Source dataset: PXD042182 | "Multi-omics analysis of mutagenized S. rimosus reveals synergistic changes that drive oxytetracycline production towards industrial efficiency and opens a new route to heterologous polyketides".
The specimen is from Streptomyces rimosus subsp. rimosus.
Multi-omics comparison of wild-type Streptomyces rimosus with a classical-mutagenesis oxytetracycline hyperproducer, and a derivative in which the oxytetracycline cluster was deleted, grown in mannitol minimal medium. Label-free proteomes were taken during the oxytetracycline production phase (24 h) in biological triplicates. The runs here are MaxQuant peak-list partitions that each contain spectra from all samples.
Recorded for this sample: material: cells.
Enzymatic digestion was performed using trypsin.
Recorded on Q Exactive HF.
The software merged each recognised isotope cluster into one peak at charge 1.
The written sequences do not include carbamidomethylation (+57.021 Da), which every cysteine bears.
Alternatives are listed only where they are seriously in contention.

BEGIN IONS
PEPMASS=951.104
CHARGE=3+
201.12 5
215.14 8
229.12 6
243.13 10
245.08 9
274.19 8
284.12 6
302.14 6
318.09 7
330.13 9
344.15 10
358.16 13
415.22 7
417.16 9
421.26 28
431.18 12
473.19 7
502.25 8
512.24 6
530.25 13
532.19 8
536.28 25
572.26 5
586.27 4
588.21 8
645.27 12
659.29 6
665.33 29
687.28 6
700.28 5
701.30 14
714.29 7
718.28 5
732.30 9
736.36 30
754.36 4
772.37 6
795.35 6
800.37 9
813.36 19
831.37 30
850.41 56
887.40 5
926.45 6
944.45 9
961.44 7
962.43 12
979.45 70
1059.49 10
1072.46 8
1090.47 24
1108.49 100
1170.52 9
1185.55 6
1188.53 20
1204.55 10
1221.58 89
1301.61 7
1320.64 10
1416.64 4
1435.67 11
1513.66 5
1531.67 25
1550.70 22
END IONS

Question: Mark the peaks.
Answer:
mz,ion
201.12,b2
215.14,int. EI-CO
229.12,int. LD
243.13,int. EI
245.08,int. DE
274.19,y2
284.12,int. VDS-H2O
302.14,int. VDS
318.09,int. SDD
330.13,int. DDV
344.15,int. IDD
358.16,int. LDE
415.22,int. DSVL
417.16,int. SDDV
421.26,y3
431.18,b4
473.19,int. DEID
502.25,a5
512.24,b5-H2O
530.25,b5
536.28,y4
645.27,b6
665.33,y5
714.29,b7-H2O
732.30,b7
736.36,y6
813.36,b8-H2O
831.37,b8
850.41,y7
926.45,b9-H2O
944.45,b9
961.44,y8-H2O
962.43,y8-NH3
979.45,y8
1059.49,b10
1090.47,y9-H2O
1108.49,y9
1170.52,b11-H2O
1188.53,b11
1204.55,y10-NH3
1221.58,y10
1301.61,b12
1320.64,y11
1416.64,b13
1435.67,y12
1513.66,b14-H2O
1531.67,b14
1550.70,y13

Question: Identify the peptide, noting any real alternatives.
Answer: LSDDVDSVLDEIDDVLEENAEDFVR
Chance of being right: 0.99

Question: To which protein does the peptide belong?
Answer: Prokaryotic ubiquitin-like protein Pup (pup, A0ABY3ZC44), residues 40 to 64.

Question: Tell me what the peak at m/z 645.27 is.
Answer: The ion b6 accounts for m/z 645.27: the first 6 residues (LSDDVD), charge 1+.

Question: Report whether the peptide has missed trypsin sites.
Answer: Count: 0.

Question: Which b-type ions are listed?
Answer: b2, b4, b5, b6, b7, b8, b9, b10, b11, b12, b13 and b14.